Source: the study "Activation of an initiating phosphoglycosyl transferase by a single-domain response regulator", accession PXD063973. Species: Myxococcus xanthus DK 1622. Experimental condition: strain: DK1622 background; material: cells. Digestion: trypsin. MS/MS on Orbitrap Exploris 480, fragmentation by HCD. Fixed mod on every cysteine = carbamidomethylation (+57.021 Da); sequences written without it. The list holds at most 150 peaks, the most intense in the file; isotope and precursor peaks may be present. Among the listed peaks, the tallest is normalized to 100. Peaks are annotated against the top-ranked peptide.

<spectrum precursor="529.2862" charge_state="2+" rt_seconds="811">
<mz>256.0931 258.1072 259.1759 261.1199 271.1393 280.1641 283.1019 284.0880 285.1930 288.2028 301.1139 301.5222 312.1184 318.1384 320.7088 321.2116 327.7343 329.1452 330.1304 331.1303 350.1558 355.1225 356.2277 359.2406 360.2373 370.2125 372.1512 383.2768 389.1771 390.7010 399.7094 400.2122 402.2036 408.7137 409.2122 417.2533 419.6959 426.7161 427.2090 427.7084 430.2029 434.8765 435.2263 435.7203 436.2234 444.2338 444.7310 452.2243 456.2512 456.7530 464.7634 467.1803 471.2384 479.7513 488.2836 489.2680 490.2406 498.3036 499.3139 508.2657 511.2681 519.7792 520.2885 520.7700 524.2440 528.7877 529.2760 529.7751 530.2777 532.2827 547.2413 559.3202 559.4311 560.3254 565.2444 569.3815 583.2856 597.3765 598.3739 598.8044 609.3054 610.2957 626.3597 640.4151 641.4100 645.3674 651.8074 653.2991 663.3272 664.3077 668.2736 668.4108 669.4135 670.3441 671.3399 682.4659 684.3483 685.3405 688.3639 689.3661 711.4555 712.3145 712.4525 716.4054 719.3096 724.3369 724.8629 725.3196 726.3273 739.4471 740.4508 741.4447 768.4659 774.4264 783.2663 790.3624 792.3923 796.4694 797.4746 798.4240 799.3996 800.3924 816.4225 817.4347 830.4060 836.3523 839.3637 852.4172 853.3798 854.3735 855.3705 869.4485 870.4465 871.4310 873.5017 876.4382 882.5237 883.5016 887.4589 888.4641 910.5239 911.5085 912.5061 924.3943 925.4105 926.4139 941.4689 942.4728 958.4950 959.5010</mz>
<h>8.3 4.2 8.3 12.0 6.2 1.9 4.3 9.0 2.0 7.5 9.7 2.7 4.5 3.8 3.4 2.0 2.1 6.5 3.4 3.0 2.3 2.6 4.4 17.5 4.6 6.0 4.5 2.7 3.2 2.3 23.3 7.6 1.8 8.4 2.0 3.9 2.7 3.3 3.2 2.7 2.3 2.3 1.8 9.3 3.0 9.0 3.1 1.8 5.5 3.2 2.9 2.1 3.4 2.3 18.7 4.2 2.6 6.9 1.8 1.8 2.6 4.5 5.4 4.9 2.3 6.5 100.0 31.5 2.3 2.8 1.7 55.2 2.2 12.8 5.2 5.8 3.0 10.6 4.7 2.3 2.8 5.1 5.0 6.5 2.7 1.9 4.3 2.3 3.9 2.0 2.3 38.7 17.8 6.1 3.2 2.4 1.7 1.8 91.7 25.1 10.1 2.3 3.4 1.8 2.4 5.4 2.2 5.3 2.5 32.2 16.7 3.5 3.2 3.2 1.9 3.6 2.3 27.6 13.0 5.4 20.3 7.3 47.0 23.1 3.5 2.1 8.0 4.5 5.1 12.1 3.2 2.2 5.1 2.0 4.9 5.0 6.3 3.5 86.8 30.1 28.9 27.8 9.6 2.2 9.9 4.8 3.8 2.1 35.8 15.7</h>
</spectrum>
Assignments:
m/z 288.20: y2
m/z 359.24: y3
m/z 488.28: y4
m/z 559.32: y5
m/z 280.16: y5^2
m/z 688.36: y6
m/z 816.42: y7
m/z 408.71: y7^2
m/z 887.46: y8
m/z 444.23: y8^2
m/z 958.50: y9
m/z 479.75: y9^2
m/z 370.21: b4
m/z 799.40: y7-NH3
m/z 399.71: y7-H2O^2
m/z 869.45: y8-H2O
m/z 435.23: y8-H2O^2
m/z 435.72: y8-NH3^2
m/z 941.47: y9-NH3
m/z 471.24: y9-NH3^2
m/z 520.77: prec-NH3^2
m/z 258.11: QE internal
m/z 271.14: AAQ internal
m/z 312.12: EAE-H2O internal
m/z 329.15: AQE internal
m/z 330.13: EAE internal
m/z 400.21: y7-H2O^2 M+1
m/z 409.21: y7^2 M+1
m/z 436.22: y8-NH3^2 M+1
m/z 444.73: y8^2 M+1
m/z 560.33: y5 M+1
m/z 689.37: y6 M+1
m/z 888.46: y8 M+1
m/z 942.47: y9-NH3 M+1
m/z 959.50: y9 M+1
Interpretation: VAAQEAEALR, confident, 99%
Modified residues: none
Calculated mass: 1056.5564 Da
Share of listed intensity explained: 43%
Backbone bonds with an ion: 8 of 9
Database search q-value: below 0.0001
Organism: Myxococcus xanthus
Observed mass: 1056.558 Da